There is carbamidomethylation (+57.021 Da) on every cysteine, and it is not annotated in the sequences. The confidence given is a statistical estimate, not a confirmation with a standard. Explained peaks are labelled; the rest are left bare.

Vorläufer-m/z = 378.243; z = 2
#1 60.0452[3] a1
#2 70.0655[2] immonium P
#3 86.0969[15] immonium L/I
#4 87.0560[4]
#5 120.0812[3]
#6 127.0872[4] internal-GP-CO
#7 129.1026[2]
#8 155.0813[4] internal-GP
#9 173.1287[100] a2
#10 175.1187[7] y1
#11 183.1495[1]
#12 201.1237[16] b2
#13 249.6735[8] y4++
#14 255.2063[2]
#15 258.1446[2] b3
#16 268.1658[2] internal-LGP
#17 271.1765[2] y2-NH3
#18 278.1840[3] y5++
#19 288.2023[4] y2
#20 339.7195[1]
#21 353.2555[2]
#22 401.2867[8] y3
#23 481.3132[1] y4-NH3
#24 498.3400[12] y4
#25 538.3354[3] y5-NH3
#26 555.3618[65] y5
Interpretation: SLGPLLR
Confidence: highly likely
Formula: C34H62N10O9
Measured neutral mass: 754.471 Da
Stretches of unproven order: S1-L2

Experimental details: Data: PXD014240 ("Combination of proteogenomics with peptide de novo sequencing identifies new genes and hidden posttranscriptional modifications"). The specimen is from Sordaria macrospora. Recorded for this sample: strain: R19027 (wild type); genotype: wild type; genome: PRJNA391581; material: mycelium; time: 7 days; medium: BMM liquid medium; method: trypsin digestion, pH 8. Digestion protease: trypsin.